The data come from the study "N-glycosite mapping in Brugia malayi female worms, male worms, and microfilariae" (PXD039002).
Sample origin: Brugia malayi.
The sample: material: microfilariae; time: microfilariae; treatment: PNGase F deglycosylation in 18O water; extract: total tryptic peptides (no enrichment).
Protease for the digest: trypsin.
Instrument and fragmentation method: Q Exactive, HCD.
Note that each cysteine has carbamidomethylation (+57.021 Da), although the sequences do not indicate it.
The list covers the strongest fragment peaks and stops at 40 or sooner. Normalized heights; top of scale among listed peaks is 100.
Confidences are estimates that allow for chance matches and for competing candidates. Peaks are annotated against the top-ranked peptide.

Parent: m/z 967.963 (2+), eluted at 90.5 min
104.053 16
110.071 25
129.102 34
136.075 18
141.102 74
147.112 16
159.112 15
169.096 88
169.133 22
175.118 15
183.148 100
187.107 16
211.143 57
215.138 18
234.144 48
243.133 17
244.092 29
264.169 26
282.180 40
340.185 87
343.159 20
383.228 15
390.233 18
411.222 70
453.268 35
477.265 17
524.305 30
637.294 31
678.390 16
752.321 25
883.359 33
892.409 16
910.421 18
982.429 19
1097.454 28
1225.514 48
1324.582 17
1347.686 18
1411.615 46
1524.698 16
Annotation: 104.053 -> imm M | 129.102 -> y1-H2O | 141.102 -> a2 | 147.112 -> y1 | 159.112 -> int. SV-CO | 169.096 -> b2 | 183.148 -> int. PI-CO | 187.107 -> int. SV | 211.143 -> int. PI | 215.138 -> int. IE-CO | 234.144 -> y2 | 243.133 -> int. IE | 244.092 -> int. QD | 264.169 -> b3-H2O | 282.180 -> b3 | 340.185 -> int. PIE | 343.159 -> int. VQD | 383.228 -> a4 | 390.233 -> y4 | 411.222 -> b4 | 453.268 -> int. PIEL | 477.265 -> y5 | 524.305 -> b5 | 637.294 -> y6 | 752.321 -> y7 | 883.359 -> y8 | 982.429 -> y9 | 1097.454 -> y10 | 1225.514 -> y11 | 1324.582 -> y12 | 1411.615 -> y13 | 1524.698 -> y14
Best match: APIELSVQDVMDCSGVSK (confidence 0.99)
Chemical formula: C80H135N21O30S2
Calculated mass: 1933.9125 Da
Share of listed intensity explained: 89%
Bonds covered: 15 of 17
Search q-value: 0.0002
Observed mass: 1933.911 Da